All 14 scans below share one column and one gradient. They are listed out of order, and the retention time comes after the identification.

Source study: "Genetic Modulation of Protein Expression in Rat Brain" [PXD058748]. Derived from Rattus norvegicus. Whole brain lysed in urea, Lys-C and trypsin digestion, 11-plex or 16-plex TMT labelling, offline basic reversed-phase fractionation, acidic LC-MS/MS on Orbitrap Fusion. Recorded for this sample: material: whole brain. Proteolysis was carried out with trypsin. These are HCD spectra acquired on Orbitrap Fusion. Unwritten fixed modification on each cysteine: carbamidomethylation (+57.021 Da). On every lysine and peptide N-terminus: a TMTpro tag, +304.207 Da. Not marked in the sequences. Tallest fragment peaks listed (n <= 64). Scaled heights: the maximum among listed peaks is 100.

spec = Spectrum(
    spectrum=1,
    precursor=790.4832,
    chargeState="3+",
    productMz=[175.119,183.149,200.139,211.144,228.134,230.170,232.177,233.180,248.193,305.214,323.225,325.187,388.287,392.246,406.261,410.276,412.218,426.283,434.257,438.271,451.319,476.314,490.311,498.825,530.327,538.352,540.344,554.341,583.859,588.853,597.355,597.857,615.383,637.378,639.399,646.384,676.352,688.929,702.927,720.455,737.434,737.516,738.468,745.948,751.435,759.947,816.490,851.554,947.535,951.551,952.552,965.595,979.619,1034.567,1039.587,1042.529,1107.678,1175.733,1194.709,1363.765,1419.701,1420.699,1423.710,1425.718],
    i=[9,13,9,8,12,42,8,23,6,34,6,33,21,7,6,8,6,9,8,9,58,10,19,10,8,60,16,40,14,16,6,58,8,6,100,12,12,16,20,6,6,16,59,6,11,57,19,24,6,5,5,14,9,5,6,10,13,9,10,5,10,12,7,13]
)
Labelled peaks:
y1 451.319
y2 538.352
y3 639.399
y4 738.468
y6 965.595
y8 1175.733
b1 737.516
b2 851.554
b2^2+ 426.283
b3 979.619
b3^2+ 490.311
b4 1107.678
b4^2+ 554.341
b5 1194.709
b5^2+ 597.857
b6^2+ 646.384
b7^2+ 702.927
b8^2+ 759.947
b9^2+ 816.490
y4-H2O 720.455
b5-H2O^2+ 588.853
b6-H2O^2+ 637.378
b8-NH3^2+ 751.435
b12-NH3^2+ 951.551
internal-PI-CO 183.149
internal-IN-CO 200.139
internal-PI 211.144
internal-IN 228.134
internal-PIN 325.187
internal-SPIN 412.218
internal-PINI 438.271
intact tag 305.214
Candidate sequences:
- KNQQSPINIVTSK: 0.99
Recorded at 46.9 min

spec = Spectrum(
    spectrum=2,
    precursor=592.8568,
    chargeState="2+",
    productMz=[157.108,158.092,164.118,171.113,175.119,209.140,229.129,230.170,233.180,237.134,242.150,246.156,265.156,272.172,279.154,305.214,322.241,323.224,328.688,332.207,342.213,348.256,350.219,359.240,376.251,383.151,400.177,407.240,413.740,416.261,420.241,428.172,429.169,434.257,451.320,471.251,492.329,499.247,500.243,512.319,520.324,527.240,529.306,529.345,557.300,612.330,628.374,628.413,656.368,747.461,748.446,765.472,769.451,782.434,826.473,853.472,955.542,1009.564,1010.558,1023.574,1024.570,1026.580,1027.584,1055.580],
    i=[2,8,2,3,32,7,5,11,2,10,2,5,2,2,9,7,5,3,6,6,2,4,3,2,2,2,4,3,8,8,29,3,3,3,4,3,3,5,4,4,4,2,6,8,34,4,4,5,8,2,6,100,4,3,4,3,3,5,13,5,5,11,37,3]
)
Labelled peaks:
y1 175.119
y2 246.156
y3 359.240
y4 416.261
y5 529.345
y6 628.413
y7 765.472
b1 420.241
b2 557.300
b3 656.368
b4 769.451
b5 826.473
b5^2+ 413.740
y1-H2O 157.108
y1-NH3 158.092
y2-NH3 229.129
y3-NH3 342.213
y5-NH3 512.319
y7-NH3 748.446
a2 529.306
a3 628.374
internal-LG 171.113
internal-HV-CO 209.140
internal-HV 237.134
internal-GLA 242.150
internal-HVL 350.219
internal-HVLG 407.240
intact tag 305.214
Candidate sequences:
- DHVLGLAR: 0.99
Recorded at 21.5 min

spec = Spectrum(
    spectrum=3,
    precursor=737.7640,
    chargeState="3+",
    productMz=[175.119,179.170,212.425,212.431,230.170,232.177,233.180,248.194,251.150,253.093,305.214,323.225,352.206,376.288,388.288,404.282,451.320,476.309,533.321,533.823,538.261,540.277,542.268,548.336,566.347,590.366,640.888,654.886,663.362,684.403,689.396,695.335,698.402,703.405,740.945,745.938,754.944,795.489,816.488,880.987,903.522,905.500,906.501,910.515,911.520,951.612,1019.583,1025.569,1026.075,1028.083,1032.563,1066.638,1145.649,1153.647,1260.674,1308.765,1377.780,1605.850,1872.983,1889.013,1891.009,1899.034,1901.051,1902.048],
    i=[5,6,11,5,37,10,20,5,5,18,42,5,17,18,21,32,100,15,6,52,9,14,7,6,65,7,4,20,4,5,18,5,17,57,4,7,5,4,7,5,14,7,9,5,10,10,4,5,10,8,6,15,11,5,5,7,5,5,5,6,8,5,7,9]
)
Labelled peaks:
y1 451.320
y2 566.347
y3 703.405
y3^2+ 352.206
y4 816.488
y5 903.522
y6 1032.563
y7 1145.649
y8 1260.674
b1 404.282
b3 951.612
b3^2+ 476.309
b4 1066.638
b4^2+ 533.823
b5^2+ 590.366
b6 1308.765
b6^2+ 654.886
b7^2+ 698.402
b8^2+ 754.944
b10^2+ 880.987
y2-H2O 548.336
b7-H2O 1377.780
b7-H2O^2+ 689.396
b8-H2O^2+ 745.938
a1 376.288
internal-LH 251.150
internal-HD 253.093
internal-KDD 663.362
intact tag 305.214
Candidate sequences:
- VKDDIESLHDK: 0.99
Recorded at 41.0 min

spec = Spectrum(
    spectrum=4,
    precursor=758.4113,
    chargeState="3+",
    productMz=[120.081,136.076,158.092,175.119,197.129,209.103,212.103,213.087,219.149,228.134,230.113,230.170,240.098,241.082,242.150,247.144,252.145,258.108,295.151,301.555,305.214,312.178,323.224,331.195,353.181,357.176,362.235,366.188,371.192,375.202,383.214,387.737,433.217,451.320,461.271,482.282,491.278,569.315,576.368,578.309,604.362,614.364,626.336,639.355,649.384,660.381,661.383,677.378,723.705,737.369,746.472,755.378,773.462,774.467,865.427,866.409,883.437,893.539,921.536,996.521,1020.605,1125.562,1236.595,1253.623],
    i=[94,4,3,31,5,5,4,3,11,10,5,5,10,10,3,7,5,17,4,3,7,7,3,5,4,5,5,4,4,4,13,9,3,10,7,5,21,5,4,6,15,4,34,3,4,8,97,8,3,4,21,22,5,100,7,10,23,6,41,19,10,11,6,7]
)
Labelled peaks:
y1 175.119
y2 312.178
y3 383.214
y4 482.282
y5 569.315
y6 626.336
y7 755.378
y8 883.437
y9 996.521
y10 1125.562
y11 1253.623
b1 362.235
b2 491.278
b3 604.362
b4 661.383
b5 774.467
b6 921.536
b7 1020.605
y1-NH3 158.092
y2-NH3 295.151
y3-NH3 366.188
y7-H2O 737.369
y8-H2O 865.427
y8-NH3 866.409
y8-H2O^2+ 433.217
y11-NH3 1236.595
a3 576.368
a5 746.472
a6 893.539
internal-AH 209.103
internal-FV-CO 219.149
internal-VQ 228.134
internal-QE-CO 230.113
internal-QE-H2O 240.098
internal-IQ 242.150
internal-FV 247.144
internal-QE 258.108
internal-QEI-H2O 353.181
internal-VQE 357.176
internal-QEI 371.192
internal-FVQ 375.202
immonium F 120.081
intact tag 305.214
Candidate sequences:
- GELGIFVQEIQEGSVAHR: 0.99
Recorded at 78.8 min

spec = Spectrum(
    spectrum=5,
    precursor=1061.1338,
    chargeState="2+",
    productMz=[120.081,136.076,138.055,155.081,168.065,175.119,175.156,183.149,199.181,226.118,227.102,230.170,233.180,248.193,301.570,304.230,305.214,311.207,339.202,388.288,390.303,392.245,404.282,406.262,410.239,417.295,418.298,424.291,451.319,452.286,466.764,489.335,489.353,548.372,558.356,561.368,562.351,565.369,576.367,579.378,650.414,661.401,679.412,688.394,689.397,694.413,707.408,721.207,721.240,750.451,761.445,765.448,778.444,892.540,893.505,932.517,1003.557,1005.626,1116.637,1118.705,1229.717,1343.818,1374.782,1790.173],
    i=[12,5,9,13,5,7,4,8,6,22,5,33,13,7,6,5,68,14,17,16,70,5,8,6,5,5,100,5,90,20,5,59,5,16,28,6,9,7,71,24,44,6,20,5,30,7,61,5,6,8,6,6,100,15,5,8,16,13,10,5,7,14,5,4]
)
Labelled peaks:
y1 451.319
y2 579.378
y3 650.414
y5 892.540
y6 1005.626
y7 1118.705
y10 1343.818
b1 418.298
b2 489.335
b3 576.367
b4 707.408
b5 778.444
b7 932.517
b8 1003.557
b9 1116.637
b10 1229.717
y2-H2O 561.368
y2-NH3 562.351
y4-H2O 761.445
b3-H2O 558.356
b4-H2O 689.397
a1 390.303
a3 548.372
a4 679.412
a5 750.451
internal-PG 155.081
internal-APG 226.118
internal-PGAL 339.202
internal-PGALL 452.286
internal-PGALLL 565.369
intact tag 305.214
Candidate sequences:
- IASMAPGALLLEAQK: 0.99
Recorded at 82.9 min

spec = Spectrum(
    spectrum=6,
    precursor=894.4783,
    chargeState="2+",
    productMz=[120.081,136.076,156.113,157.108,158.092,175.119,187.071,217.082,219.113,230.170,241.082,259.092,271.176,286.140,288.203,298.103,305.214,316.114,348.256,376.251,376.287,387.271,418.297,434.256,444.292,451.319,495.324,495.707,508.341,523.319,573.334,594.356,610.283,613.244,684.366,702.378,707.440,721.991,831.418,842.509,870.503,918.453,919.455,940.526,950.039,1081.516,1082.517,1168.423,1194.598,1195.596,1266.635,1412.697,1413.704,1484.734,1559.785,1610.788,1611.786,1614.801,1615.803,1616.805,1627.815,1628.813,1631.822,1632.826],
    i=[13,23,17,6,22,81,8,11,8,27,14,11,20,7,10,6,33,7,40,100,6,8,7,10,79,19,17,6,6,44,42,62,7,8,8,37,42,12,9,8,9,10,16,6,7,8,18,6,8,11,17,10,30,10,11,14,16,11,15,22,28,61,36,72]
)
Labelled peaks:
y1 175.119
y2 288.203
y3 387.271
y4 444.292
y5 573.334
y6 702.378
y7 831.418
y8 918.453
y9 1081.516
y10 1194.598
y12 1412.697
b1 376.251
b2 523.319
b3 594.356
b4 707.440
b5 870.503
y1-H2O 157.108
y1-NH3 158.092
y2-NH3 271.176
y6-H2O 684.366
a1 348.256
a2 495.324
a5 842.509
internal-EG 187.071
internal-SE 217.082
internal-FA 219.113
internal-EE-H2O 241.082
internal-EE 259.092
internal-EGV 286.140
internal-EEG-H2O 298.103
internal-EEG 316.114
immonium F 120.081
immonium Y 136.076
intact tag 305.214
y10 isotope 1195.596
Candidate sequences:
- AFALYSEEEGVLR: 0.99
Recorded at 66.5 min

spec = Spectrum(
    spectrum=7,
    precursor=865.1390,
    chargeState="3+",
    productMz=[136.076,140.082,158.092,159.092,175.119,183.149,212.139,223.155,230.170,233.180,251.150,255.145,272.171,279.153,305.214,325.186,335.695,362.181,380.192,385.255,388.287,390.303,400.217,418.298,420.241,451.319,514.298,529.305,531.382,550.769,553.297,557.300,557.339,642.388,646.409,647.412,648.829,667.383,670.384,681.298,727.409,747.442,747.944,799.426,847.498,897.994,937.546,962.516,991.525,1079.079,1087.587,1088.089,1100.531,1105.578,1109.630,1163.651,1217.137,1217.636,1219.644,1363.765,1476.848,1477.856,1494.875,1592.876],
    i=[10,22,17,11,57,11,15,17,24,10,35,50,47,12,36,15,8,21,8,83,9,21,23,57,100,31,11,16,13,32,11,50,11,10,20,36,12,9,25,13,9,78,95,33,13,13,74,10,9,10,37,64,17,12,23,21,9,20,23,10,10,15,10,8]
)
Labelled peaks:
y1 175.119
y2 272.171
y3 385.255
y4 514.298
y6 727.409
y8 937.546
y13^2+ 747.442
y15^2+ 897.994
y16^2+ 962.516
y18^2+ 1087.587
b1 420.241
b2 557.300
b2^2+ 279.153
b3 670.384
b3^2+ 335.695
b4 799.426
b4^2+ 400.217
b6 1100.531
b6^2+ 550.769
y1-NH3 158.092
y2-NH3 255.145
y10-NH3 1163.651
y12-NH3 1363.765
y13-NH3 1476.848
y18-NH3^2+ 1079.079
b8-H2O^2+ 648.829
a2 529.305
a3 642.388
internal-HL-CO 223.155
internal-HL 251.150
internal-PLN 325.186
internal-HLE-H2O 362.181
internal-HLE 380.192
internal-PLNVE 553.297
immonium W 159.092
intact tag 305.214
y13^2+ isotope 747.944
y18^2+ isotope 1088.089
y13-NH3 isotope 1477.856
Candidate sequences:
- DHLEWDLTVSRPLNVELPR: 0.99
Recorded at 70.9 min

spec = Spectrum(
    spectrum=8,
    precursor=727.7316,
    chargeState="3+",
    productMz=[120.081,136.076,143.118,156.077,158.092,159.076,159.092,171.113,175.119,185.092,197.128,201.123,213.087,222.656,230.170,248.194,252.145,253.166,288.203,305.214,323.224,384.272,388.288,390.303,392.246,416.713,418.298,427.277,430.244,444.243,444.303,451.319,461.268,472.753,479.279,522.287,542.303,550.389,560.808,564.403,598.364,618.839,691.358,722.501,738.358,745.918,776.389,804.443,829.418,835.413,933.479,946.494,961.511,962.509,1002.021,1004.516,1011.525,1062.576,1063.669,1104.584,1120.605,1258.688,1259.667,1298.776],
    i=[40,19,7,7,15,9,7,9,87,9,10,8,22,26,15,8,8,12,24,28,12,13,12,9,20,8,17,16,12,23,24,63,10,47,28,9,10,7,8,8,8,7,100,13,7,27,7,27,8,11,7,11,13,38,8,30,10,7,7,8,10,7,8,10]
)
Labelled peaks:
y1 175.119
y3 444.303
y3^2+ 222.656
y9 1120.605
y9^2+ 560.808
y13^2+ 745.918
b1 392.246
b2 479.279
b4 691.358
b5 804.443
b7 962.509
y1-NH3 158.092
y3-NH3 427.277
y4-NH3 542.303
y7-NH3 933.479
y8-NH3 1004.516
y11-H2O 1258.688
y11-NH3 1259.667
b2-H2O 461.268
internal-VA-CO 143.118
internal-TG 159.076
internal-VA 171.113
internal-SP 185.092
internal-PD 213.087
immonium Y 136.076
intact tag 305.214
Candidate sequences:
- SSPDLTGVVAVYEDLRR: 0.99
Recorded at 74.0 min

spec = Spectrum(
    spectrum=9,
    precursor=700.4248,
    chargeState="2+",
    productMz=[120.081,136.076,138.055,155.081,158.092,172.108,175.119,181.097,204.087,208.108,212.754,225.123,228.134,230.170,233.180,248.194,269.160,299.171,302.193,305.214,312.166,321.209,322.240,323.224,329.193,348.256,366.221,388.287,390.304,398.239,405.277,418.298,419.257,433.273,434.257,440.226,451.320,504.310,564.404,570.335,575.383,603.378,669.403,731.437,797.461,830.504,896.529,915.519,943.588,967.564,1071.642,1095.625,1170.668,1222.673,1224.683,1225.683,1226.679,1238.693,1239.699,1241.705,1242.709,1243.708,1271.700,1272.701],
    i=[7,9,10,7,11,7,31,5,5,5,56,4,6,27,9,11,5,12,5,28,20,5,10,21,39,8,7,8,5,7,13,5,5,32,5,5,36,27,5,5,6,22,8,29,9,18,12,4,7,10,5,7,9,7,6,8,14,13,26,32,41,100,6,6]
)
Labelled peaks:
y1 175.119
y3 329.193
y5 570.335
y6 669.403
y7 797.461
y8 896.529
y9 967.564
b1 433.273
b2 504.310
b3 603.378
b4 731.437
b5 830.504
b6 943.588
b7 1071.642
y1-NH3 158.092
y3-NH3 312.166
y4-NH3 440.226
a1 405.277
a3 575.383
internal-AVQ 299.171
internal-AVQV 398.239
intact tag 305.214
Candidate sequences:
- QAVQVLQPGR: 0.90
Recorded at 30.8 min

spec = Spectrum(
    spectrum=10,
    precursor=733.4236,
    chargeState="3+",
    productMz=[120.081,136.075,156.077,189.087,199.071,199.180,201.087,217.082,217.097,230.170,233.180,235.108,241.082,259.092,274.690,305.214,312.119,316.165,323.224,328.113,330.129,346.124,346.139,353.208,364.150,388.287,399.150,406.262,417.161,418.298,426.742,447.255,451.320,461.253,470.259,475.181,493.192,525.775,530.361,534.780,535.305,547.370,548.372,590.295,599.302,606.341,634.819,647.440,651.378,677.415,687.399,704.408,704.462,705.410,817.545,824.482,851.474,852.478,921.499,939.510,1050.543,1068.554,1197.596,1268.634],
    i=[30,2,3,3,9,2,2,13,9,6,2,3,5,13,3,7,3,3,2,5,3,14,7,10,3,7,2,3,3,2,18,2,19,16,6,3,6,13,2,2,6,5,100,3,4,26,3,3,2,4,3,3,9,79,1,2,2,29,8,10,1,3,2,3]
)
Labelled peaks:
y1 451.320
y2 548.372
y2^2+ 274.690
y3 647.440
y4 704.462
y5 817.545
b1 406.262
b2 535.305
b3 606.341
b4 705.410
b5 852.478
b6 939.510
b7 1068.554
b8 1197.596
b9 1268.634
y2-H2O 530.361
b4-H2O 687.399
b6-H2O 921.499
b7-H2O 1050.543
a4 677.415
a5 824.482
internal-SE-CO 189.087
internal-SE-H2O 199.071
internal-EA 201.087
internal-SE 217.082
internal-FS-H2O 217.097
internal-FS 235.108
internal-EE-H2O 241.082
internal-EE 259.092
internal-EEA-H2O 312.119
internal-SEE-H2O 328.113
internal-EEA 330.129
internal-SEE 346.124
internal-FSE-H2O 346.139
internal-FSE 364.150
internal-SEEA 417.161
internal-FSEE 493.192
immonium F 120.081
intact tag 305.214
Candidate sequences:
- TEAVFSEEALIGVPK: 0.99
Recorded at 77.5 min

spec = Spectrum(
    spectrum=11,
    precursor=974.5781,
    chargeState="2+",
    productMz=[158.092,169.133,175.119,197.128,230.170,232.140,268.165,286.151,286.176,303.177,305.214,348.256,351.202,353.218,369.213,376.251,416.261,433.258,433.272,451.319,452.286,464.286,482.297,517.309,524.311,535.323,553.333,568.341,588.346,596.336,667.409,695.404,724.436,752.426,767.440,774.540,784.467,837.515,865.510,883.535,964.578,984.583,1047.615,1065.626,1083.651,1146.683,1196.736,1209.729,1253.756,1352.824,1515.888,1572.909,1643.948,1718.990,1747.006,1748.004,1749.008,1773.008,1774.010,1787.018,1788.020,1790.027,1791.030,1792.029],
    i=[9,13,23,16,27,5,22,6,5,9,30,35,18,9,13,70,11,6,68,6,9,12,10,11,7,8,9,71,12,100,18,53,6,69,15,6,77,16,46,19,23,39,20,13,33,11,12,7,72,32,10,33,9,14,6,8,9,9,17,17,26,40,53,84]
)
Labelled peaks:
y1 175.119
y2 232.140
y3 303.177
y4 416.261
y5 517.309
y6 588.346
y8 784.467
y9 883.535
y10 984.583
y11 1083.651
y12 1196.736
y13 1253.756
y14 1352.824
y15 1515.888
y16 1572.909
b1 376.251
b2 433.272
b3 596.336
b4 695.404
b5 752.426
b6 865.510
b7 964.578
b8 1065.626
y1-NH3 158.092
y3-NH3 286.151
y8-NH3 767.440
b8-H2O 1047.615
b9-H2O 1146.683
a1 348.256
a3 568.341
a4 667.409
a5 724.436
a6 837.515
internal-VP-CO 169.133
internal-VP 197.128
internal-PVA 268.165
internal-ATL 286.176
internal-PVAT 369.213
internal-PVATL 482.297
internal-PVATLA 553.333
intact tag 305.214
Candidate sequences:
- AGYVGLVTVPVATLAGR: 0.99
Recorded at 82.3 min

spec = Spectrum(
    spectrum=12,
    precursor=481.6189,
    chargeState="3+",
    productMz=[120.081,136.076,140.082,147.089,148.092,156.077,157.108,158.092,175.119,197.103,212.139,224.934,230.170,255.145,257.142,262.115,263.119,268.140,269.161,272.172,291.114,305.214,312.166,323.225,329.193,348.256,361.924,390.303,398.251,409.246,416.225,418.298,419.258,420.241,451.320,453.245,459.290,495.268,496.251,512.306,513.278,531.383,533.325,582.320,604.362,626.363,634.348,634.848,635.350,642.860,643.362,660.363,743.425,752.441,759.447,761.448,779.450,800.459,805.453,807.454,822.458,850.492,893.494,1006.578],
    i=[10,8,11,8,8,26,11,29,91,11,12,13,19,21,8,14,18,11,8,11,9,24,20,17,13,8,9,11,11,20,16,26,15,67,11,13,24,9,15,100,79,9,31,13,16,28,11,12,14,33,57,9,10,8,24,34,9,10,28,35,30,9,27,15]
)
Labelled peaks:
y1 175.119
y2 272.172
y3 329.193
y4 416.225
y5 513.278
y5^2+ 257.142
y6 626.363
y10^2+ 512.306
b1 420.241
b2 533.325
b3 604.362
b5^2+ 409.246
y1-H2O 157.108
y1-NH3 158.092
y2-NH3 255.145
y3-NH3 312.166
y5-H2O 495.268
y5-NH3 496.251
y8-NH3 822.458
y9-NH3 893.494
y10-NH3 1006.578
b5-NH3 800.459
internal-LAGR 398.251
intact tag 305.214
Candidate sequences:
- DLAGRLPSGPR: 0.99
Recorded at 27.2 min

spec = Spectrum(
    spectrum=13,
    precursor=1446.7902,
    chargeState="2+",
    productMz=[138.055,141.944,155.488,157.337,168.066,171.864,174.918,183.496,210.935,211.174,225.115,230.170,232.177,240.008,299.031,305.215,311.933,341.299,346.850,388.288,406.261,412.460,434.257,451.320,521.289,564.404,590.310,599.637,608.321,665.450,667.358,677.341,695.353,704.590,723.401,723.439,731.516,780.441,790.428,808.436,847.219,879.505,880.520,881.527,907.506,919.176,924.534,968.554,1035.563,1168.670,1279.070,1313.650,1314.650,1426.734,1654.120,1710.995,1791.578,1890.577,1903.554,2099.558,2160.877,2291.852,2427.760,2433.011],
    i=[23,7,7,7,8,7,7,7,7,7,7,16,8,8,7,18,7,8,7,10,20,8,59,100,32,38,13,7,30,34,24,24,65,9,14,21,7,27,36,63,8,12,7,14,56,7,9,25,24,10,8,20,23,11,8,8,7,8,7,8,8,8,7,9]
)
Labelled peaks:
y1 451.320
y2 564.404
y3 665.450
y5 881.527
y6 968.554
y8 1168.670
b1 434.257
b2 521.289
b3 608.321
b4 695.353
b5 808.436
b6 907.506
b7 1035.563
b9 1313.650
b10 1426.734
b3-H2O 590.310
b4-H2O 677.341
b5-H2O 790.428
a1 406.261
a4 667.358
a5 780.441
a6 879.505
intact tag 305.215
b9 isotope 1314.650
Candidate sequences:
- ESSSLVQYDLIGQTVSSETIK: 0.99
Recorded at 78.1 min

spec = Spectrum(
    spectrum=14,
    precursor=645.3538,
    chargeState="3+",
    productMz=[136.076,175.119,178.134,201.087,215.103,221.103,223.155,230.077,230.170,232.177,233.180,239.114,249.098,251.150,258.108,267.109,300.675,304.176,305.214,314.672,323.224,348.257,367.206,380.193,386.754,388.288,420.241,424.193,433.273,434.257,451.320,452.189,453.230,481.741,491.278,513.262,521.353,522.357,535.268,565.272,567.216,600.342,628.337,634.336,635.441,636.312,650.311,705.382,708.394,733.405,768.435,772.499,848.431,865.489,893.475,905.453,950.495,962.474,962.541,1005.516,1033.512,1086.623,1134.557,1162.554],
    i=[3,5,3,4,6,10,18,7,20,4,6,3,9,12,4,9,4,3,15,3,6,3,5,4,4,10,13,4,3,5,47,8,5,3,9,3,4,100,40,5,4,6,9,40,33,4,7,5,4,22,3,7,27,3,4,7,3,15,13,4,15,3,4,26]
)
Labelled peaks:
y1 451.320
y2 522.357
y3 635.441
y4 772.499
y4^2+ 386.754
y8 1086.623
b1 420.241
b2 535.268
b3 634.336
b4 733.405
b5 848.431
b6 905.453
b7 962.474
b8 1033.512
b9 1162.554
b10^2+ 650.311
a8 1005.516
a9 1134.557
internal-AE 201.087
internal-DV 215.103
internal-HI-CO 223.155
internal-DGG 230.077
internal-EH-CO 239.114
internal-EH-H2O 249.098
internal-HI 251.150
internal-GAE 258.108
internal-EH 267.109
internal-EHI 380.193
intact tag 305.214
Candidate sequences:
- DDVVDGGAEHIAK: 0.99
Probable second peptide in the scan: AGSAGGPSPGGGAPWHLR [z=3] - y1 175.119, b2 433.273, b6 705.382, y5 708.394, y8 893.475, y9 950.495
Recorded at 32.5 min